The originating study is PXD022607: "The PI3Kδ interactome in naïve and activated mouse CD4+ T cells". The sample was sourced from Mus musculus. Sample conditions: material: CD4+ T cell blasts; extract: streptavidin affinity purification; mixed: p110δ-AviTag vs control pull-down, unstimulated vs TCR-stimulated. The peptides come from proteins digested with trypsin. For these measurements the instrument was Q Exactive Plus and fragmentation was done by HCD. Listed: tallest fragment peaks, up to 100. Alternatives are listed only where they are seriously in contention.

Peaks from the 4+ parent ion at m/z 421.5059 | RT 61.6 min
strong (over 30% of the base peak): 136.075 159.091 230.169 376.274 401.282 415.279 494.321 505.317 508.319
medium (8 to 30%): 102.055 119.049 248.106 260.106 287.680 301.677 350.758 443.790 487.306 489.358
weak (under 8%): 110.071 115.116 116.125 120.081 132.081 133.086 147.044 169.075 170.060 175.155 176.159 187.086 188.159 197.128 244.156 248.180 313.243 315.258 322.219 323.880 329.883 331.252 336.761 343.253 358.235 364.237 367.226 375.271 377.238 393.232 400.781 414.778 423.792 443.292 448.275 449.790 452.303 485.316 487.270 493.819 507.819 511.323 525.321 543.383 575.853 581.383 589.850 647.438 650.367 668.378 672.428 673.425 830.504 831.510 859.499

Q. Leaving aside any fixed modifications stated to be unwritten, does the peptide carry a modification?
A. Yes; a TMT 6/10/11-plex tag on the N-terminus, a TMT 6/10/11-plex tag on K2 and a TMT 6/10/11-plex tag on K7.

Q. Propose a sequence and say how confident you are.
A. [+229.1629]-IK[+229.1629]EWYEK[+229.1629] 99%

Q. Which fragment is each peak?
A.
m/z 102.055: imm(E)
m/z 136.075: imm(Y)
m/z 159.091: imm(W)
m/z 230.169: intact tag
m/z 244.156: y2-H2O++
m/z 315.258: a1
m/z 343.253: b1
m/z 350.758: b2++
m/z 376.274: y1
m/z 415.279: b3++
m/z 487.306: y2-H2O
m/z 505.317: y2
m/z 508.319: b4++
m/z 589.850: b5++
m/z 650.367: y3-H2O
m/z 668.378: y3

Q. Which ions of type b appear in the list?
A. b1, b2, b3, b4 and b5.

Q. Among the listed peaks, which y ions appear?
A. y1, y2 and y3.

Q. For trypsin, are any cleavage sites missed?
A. Number missed: 1, directly after K2.